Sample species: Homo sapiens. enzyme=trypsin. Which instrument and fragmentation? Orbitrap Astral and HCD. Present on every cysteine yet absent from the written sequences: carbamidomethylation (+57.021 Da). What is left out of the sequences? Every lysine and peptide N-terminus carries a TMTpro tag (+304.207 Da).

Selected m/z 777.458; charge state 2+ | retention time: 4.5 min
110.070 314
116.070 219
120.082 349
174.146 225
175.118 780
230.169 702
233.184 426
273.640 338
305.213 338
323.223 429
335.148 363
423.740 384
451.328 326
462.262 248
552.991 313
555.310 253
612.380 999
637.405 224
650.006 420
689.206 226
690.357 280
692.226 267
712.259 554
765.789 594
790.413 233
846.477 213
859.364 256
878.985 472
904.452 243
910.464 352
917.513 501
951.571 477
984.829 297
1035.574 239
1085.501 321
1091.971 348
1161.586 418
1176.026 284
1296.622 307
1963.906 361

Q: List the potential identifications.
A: GHLYAAWK
Assignment confidence: 90%
Not ruled out: none

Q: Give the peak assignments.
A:
451.328 y1+
637.405 y2+
612.380 b3+
846.477 b5+
423.740 b5++
917.513 b6+
110.070 immonium H
305.213 whole tag